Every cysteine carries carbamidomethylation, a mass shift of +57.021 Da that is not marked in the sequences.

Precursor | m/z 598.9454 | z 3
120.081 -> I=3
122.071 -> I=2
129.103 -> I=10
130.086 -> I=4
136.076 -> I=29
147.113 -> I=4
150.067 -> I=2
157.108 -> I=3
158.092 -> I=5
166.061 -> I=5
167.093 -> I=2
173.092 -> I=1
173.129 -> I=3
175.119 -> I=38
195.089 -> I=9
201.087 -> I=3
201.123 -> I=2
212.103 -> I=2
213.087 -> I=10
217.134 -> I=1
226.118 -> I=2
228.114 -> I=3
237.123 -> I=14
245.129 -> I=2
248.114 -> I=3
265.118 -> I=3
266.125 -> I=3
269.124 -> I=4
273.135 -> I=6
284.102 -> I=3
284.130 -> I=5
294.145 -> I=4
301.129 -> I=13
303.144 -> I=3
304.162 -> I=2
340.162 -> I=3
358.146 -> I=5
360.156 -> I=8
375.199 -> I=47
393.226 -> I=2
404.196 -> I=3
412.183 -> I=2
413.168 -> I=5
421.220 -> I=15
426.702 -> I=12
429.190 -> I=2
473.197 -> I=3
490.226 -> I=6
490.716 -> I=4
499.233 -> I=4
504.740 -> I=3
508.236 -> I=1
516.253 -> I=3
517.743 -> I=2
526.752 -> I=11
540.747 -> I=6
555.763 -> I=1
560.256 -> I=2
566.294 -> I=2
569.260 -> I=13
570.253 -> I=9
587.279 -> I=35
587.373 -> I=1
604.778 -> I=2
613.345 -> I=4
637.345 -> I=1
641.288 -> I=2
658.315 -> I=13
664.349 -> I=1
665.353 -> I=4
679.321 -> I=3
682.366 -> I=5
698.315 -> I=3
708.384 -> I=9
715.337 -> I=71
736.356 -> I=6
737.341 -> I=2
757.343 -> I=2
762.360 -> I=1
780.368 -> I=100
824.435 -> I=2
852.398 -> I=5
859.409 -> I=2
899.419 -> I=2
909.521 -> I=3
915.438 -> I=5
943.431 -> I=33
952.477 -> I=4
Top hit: TYRPFDYHGAPDAER
Estimated confidence: near certain, 99%
Mods: none; Precursor mass error: +1.2 ppm; Matched intensity: 80%; Cleavages seen: 11 of 14; Source protein: Pyruvate-ferredoxin oxidoreductase (TDE_2198, Q73KL9); Species: Treponema denticola; Neutral mass: 1793.814 Da; Residues the ladder does not order: T1-Y2, P4-D6
Labelled peaks:
immonium F: 120.08
immonium Y: 136.08
y(1)-H2O: 157.11
y(1)-NH3: 158.09
internal HG-CO: 167.09
internal AE-CO: 173.09
y(1): 175.12
internal HG: 195.09
internal AE: 201.09
internal PD: 213.09
internal PF-CO: 217.13
internal GAP: 226.12
a(2): 237.12
internal PF: 245.13
b(2): 265.12
internal HGA: 266.13
internal YH-CO: 273.14
y(5) 2+: 294.15
internal YH: 301.13
y(2): 304.16
internal PFD: 360.16
y(3): 375.20
a(3): 393.23
b(3)-NH3: 404.20
internal PDAE: 413.17
b(3): 421.22
y(8) 2+: 426.70
internal YHGA: 429.19
y(4)-NH3: 473.20
y(4): 490.23
y(9)-H2O 2+: 499.23
y(9) 2+: 508.24
b(8) 2+: 540.75
b(9)-H2O 2+: 560.26
b(9) 2+: 569.26
y(5)-NH3: 570.25
y(5): 587.28
b(10) 2+: 604.78
y(6)-NH3: 641.29
y(6): 658.32
y(7)-NH3: 698.32
y(7): 715.34
y(13)-NH3 2+: 757.34
b(6)-H2O: 762.36
b(6): 780.37
y(8): 852.40
a(7): 915.44
b(7): 943.43

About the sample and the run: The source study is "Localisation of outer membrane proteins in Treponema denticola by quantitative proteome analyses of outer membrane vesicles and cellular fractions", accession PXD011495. Sampled organism(s): Treponema denticola ATCC 35405. Conditions of this sample: strain: ATCC 35405. The digest was prepared with trypsin. Instrument used: Q Exactive. Fragmentation used: HCD.